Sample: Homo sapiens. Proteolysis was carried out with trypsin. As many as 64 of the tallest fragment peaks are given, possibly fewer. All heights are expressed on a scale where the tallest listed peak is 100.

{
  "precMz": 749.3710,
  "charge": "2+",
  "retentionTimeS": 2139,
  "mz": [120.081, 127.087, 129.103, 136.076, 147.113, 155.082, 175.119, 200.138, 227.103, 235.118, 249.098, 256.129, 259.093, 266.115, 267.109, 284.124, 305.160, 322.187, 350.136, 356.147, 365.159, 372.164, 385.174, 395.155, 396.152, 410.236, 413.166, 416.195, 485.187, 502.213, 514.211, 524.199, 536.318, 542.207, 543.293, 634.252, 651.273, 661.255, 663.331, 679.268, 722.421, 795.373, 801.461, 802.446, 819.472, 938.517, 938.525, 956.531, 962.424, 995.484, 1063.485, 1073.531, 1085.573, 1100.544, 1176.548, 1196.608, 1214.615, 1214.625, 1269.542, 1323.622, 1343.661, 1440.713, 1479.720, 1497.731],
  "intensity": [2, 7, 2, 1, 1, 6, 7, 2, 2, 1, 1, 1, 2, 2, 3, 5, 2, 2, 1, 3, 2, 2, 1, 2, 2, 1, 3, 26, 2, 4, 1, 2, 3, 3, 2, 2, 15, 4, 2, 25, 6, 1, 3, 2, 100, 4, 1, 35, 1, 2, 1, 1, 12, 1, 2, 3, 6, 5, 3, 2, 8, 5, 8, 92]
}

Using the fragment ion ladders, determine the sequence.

Given a precursor m/z of 749.3710 and a charge of 2+, the neutral mass equals 1496.727 Da.

y series, read from the C-terminus, beginning at water plus a proton (19.018):
y1 175.119: +156.101 = R
y2 322.187: +147.068 = F
y4 536.318: +214.131 = possibly L/I + T
y6 722.421: +186.103 = possibly S + V
y7 819.472: +97.051 = P
y8 956.531: +137.059 = H
y9 1085.573: +129.042 = E
y10 1214.615: +129.042 = E
y11 1343.661: +129.046 = E
y12 1440.713: +97.052 = P
Gap from the last y ion to MH+: 57.02 = G

b ladder, starting at 1.007 for a proton, read from the N-terminus:
b2 155.082: +154.075 = possibly G + P
b3 284.124: +129.042 = E
b4 413.166: +129.042 = E
b5 542.207: +129.041 = E
b6 679.268: +137.061 = H
b? 962.424: +283.156 = unidentified residues
b? 1176.548: +214.124 = possibly L/I + T
b? 1323.622: +147.074 = F
Difference between MH+ less water and the last b ion: 156.10 = R

What the steps support is GPEEEHP{186.103}{214.124}FR; they leave the rest open.

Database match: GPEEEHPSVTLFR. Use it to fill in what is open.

- SV: calculated 186.100, observed 186.103
- TL: calculated 214.132, observed 214.124
Its calculated mass is 1496.726 Da, and the precursor gives 1496.727.

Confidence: high, 99%
Matched peaks:
- 819.472: y7
- 1497.731: precursor
- 956.531: y8
- 679.268: b6
- 651.273: a6
- 1085.573: y9
- 1343.661: y11
- 127.087: a2
- 175.119: y1
- 155.082: b2
- 722.421: y6
- 1214.615: y10
- 1440.713: y12
- 284.124: b3
- 938.517: y8-H2O
- 661.255: b6-H2O
- 413.166: b4
- 1196.608: y10-H2O
- 356.147: PEE internal
- 536.318: y4
- 801.461: y7-H2O
- 542.207: b5
- 267.109: EH internal
- 524.199: b5-H2O
- 396.152: EEH internal
- 395.155: b4-H2O
- 485.187: PEEE internal
- 266.115: b3-H2O
- 322.187: y2
- 663.331: y11-H2O 2+
- 227.103: PE internal
- 1176.548: b11
- 802.446: y7-NH3
- 120.081: Imm-F
- 543.293: y9 2+
- 1323.622: b12
- 259.093: EE internal
- 305.160: y2-NH3
- 235.118: HP internal
- 385.174: a4
- 962.424: b9
- 410.236: y7 2+
- 249.098: EH-H2O internal
- 514.211: a5
- 256.129: a3